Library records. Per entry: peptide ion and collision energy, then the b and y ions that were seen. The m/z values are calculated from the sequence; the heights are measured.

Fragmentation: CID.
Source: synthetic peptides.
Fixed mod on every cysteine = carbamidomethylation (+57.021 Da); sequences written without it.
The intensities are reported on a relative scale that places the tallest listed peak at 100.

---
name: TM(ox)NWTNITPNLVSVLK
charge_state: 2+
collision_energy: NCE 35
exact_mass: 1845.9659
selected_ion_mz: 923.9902
moz: [363.133,446.297,545.366,549.213,650.260,658.450,764.303,799.949,869.545,877.387,970.593,978.435,1083.677,1197.720,1298.768,1302.615,1401.683,1484.847,1488.715,1587.784,1598.890,1700.868]
ab: [2.0,9.0,3.0,8.0,3.0,2.0,4.0,2.0,58.0,30.0,100.0,13.0,16.0,22.0,33.0,2.0,7.0,5.0,1.0,2.0,7.0,1.0]
annotation: ["b3","y4","y5","b4","b5","y6","b6","y14++","y8","b7","y9","b8","y10","y11","y12","b11","b12","y13","b13","b14","y14","b15"]

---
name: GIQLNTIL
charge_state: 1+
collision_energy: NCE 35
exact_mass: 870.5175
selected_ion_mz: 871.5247
moz: [412.255,526.298,573.361,627.346,701.419,740.430,814.503]
ab: [2.7,4.1,2.7,17.6,4.1,100.0,2.7]
annotation: ["b4","b5","y5","b6","y6","b7","y7"]

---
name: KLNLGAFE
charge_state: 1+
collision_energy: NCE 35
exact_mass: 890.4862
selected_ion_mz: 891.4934
moz: [295.129,356.229,423.187,469.313,526.335,536.271,597.372,650.314,744.440,763.398]
ab: [4.0,14.0,3.0,17.0,10.0,7.0,62.0,12.0,100.0,10.0]
annotation: ["y2","b3","y4","b4","b5","y5","b6","y6","b7","y7"]